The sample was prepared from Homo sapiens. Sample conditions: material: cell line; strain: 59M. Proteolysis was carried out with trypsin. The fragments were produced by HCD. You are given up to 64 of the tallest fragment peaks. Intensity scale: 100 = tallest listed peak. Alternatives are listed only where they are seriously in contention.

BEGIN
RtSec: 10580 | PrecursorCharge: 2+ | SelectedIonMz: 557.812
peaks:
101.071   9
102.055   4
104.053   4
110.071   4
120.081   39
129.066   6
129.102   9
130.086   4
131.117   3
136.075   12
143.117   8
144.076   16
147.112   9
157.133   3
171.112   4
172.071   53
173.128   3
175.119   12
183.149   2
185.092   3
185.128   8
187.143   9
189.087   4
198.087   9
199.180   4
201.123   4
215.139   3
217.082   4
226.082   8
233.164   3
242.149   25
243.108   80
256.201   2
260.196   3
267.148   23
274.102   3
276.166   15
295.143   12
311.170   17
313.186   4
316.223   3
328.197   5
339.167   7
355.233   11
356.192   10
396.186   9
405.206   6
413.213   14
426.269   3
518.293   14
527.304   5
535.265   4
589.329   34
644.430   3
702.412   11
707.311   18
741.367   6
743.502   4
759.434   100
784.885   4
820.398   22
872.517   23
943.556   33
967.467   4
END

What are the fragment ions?
* 175.119 = y(1)
* 276.166 = y(2)
* 405.206 = y(3)
* 518.293 = y(4)
* 589.329 = y(5)
* 702.412 = y(6)
* 759.434 = y(7)
* 872.517 = y(8)
* 943.556 = y(9)
* 172.071 = b(1)
* 243.108 = b(2)
* 356.192 = b(3)
* 413.213 = b(4)
* 226.082 = b(2)-NH3
* 339.167 = b(3)-NH3
* 396.186 = b(4)-NH3
* 144.076 = a(1)
* 328.197 = a(3)
* 143.117 = int IG-CO
* 157.133 = int AI-CO
* 171.112 = int IG
* 185.128 = int AI
* 242.149 = int AIG
* 355.233 = int AIGI
* 101.071 = Q immonium
* 102.055 = E immonium

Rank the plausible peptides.
(+43.01)-QAIGIALETR
Reliability: 99%

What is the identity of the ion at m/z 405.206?
Peak m/z 405.206 -> y(3): the last 3 residues (ETR), charge 1+.

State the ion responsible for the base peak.
The ion y(7) gives the peak at m/z 759.434; it corresponds to the last 7 residues (GIALETR), charge 1+.

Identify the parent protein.
26S proteasome non-ATPase regulatory subunit 1 (PSMD1, Q99460), residues 149 to 158.

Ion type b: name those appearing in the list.
b1, b2, b3 and b4.